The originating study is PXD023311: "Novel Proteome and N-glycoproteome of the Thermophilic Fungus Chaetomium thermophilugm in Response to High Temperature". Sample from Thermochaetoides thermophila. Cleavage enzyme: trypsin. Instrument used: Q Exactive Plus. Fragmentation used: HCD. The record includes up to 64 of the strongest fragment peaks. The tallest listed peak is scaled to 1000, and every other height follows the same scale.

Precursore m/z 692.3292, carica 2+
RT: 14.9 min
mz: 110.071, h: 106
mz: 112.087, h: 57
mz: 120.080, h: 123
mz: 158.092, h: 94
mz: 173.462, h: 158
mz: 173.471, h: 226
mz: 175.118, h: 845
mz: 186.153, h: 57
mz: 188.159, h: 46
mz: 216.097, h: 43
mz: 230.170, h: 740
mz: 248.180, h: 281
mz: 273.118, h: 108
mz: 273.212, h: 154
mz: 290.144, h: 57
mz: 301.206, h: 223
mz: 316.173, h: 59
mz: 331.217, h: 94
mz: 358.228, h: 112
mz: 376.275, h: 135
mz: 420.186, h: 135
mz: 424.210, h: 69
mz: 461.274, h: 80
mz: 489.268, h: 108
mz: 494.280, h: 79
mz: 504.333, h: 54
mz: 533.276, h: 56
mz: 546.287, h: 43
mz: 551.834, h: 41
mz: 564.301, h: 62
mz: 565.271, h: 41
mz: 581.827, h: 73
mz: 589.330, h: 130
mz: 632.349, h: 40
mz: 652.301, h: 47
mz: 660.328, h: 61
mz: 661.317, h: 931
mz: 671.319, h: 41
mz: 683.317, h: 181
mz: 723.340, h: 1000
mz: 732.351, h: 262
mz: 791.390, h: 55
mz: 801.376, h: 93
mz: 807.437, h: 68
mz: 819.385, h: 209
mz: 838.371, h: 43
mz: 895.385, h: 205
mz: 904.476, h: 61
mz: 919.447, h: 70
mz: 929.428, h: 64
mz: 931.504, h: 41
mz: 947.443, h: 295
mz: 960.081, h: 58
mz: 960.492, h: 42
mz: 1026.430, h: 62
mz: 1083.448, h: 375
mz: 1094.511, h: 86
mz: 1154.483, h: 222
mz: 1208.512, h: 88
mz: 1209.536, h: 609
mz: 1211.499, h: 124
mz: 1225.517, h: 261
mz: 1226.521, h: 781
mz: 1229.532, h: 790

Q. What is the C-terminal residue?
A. Arginine (R).

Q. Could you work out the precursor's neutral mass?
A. The neutral mass is 1382.644 Da, from (m/z − 1.00728) × 2.

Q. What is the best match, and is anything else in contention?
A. (tmt)-AGMGDASQFDR [0.99]

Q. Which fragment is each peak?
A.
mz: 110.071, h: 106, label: unassigned
mz: 112.087, h: 57, label: imm R-NH3
mz: 120.080, h: 123, label: imm F
mz: 158.092, h: 94, label: y1-NH3+
mz: 173.462, h: 158, label: unassigned
mz: 173.471, h: 226, label: unassigned
mz: 175.118, h: 845, label: y1+
mz: 186.153, h: 57, label: unassigned
mz: 188.159, h: 46, label: unassigned
mz: 216.097, h: 43, label: internal SQ
mz: 230.170, h: 740, label: whole tag
mz: 248.180, h: 281, label: unassigned
mz: 273.118, h: 108, label: y2-NH3+
mz: 273.212, h: 154, label: a1+
mz: 290.144, h: 57, label: y2+
mz: 301.206, h: 223, label: b1+
mz: 316.173, h: 59, label: unassigned
mz: 331.217, h: 94, label: unassigned
mz: 358.228, h: 112, label: b2+
mz: 376.275, h: 135, label: unassigned
mz: 420.186, h: 135, label: y3-NH3+
mz: 424.210, h: 69, label: unassigned
mz: 461.274, h: 80, label: a3+
mz: 489.268, h: 108, label: b3+
mz: 494.280, h: 79, label: unassigned
mz: 504.333, h: 54, label: unassigned
mz: 533.276, h: 56, label: unassigned
mz: 546.287, h: 43, label: b4+
mz: 551.834, h: 41, label: unassigned
mz: 564.301, h: 62, label: unassigned
mz: 565.271, h: 41, label: y4+
mz: 581.827, h: 73, label: unassigned
mz: 589.330, h: 130, label: unassigned
mz: 632.349, h: 40, label: unassigned
mz: 652.301, h: 47, label: y5+
mz: 660.328, h: 61, label: unassigned
mz: 661.317, h: 931, label: b5+
mz: 671.319, h: 41, label: unassigned
mz: 683.317, h: 181, label: precursor-H2O++
mz: 723.340, h: 1000, label: y6+
mz: 732.351, h: 262, label: b6+
mz: 791.390, h: 55, label: a7+
mz: 801.376, h: 93, label: b7-H2O+
mz: 807.437, h: 68, label: unassigned
mz: 819.385, h: 209, label: b7+
mz: 838.371, h: 43, label: y7+
mz: 895.385, h: 205, label: y8+
mz: 904.476, h: 61, label: unassigned
mz: 919.447, h: 70, label: a8+
mz: 929.428, h: 64, label: b8-H2O+
mz: 931.504, h: 41, label: unassigned
mz: 947.443, h: 295, label: b8+
mz: 960.081, h: 58, label: unassigned
mz: 960.492, h: 42, label: unassigned
mz: 1026.430, h: 62, label: y9+
mz: 1083.448, h: 375, label: y10+
mz: 1094.511, h: 86, label: b9+
mz: 1154.483, h: 222, label: unassigned
mz: 1208.512, h: 88, label: unassigned
mz: 1209.536, h: 609, label: b10+
mz: 1211.499, h: 124, label: unassigned
mz: 1225.517, h: 261, label: unassigned
mz: 1226.521, h: 781, label: unassigned
mz: 1229.532, h: 790, label: unassigned

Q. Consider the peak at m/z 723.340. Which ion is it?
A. You are looking at y6+ at m/z 723.340, which corresponds to the last 6 residues (ASQFDR), charge 1+.

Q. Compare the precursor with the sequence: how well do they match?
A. The calculated m/z equals 692.3299; accordingly, the error equals -0.9 ppm.